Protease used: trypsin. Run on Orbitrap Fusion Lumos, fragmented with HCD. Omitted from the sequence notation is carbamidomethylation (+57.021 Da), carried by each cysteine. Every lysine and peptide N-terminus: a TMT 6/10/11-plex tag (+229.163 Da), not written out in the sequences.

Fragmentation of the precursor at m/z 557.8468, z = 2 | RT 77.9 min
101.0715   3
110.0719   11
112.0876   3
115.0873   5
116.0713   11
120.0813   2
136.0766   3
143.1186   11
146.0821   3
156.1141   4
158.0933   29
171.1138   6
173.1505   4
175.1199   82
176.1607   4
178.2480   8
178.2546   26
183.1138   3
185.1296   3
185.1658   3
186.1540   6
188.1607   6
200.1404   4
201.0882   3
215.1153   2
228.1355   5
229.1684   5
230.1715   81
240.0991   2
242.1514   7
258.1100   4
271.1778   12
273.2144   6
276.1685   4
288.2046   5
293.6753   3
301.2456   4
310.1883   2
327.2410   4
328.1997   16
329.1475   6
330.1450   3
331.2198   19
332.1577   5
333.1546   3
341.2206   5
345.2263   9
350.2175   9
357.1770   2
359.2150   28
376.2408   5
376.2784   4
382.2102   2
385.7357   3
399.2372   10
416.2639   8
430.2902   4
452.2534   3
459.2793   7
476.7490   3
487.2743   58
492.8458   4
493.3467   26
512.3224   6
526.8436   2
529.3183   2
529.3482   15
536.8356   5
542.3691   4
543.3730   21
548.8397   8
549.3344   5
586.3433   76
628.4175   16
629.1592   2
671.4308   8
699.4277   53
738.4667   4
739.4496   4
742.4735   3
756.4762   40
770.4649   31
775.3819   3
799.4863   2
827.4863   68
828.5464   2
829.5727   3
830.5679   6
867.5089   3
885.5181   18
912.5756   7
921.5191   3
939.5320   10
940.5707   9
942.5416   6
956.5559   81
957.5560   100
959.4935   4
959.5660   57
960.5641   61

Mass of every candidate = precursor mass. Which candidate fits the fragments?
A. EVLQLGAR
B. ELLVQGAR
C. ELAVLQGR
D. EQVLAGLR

D, peptide EQVLAGLR. How many b and y ions match? 6 for A, 4 for B, 4 for C and 14 for D.

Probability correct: 0.99
Matched peaks: y1 = 175.1199; y2 = 288.2046; y3 = 345.2263; y4 = 416.2639; y5 = 529.3482; y6 = 628.4175; y7 = 756.4762; b1 = 359.2150; b2 = 487.2743; b3 = 586.3433; b4 = 699.4277; b5 = 770.4649; b6 = 827.4863; b7 = 940.5707; y1-NH3 = 158.0933; y2-NH3 = 271.1778; y3-NH3 = 328.1997; y4-NH3 = 399.2372; y5-NH3 = 512.3224; y7-NH3 = 739.4496; a1 = 331.2198; a2 = 459.2793; a4 = 671.4308; a5 = 742.4735; a6 = 799.4863; a7 = 912.5756; precursor-H2O^2+ = 548.8397; precursor-NH3^2+ = 549.3344; int(GL-CO) = 143.1186; int(GL) = 171.1138; int(LA) = 185.1296; int(QV-CO) = 200.1404; int(QV) = 228.1355; int(LAG) = 242.1514; int(QVL) = 341.2206; imm. Q = 101.0715; imm. R-NH3 = 112.0876; tag ion = 230.1715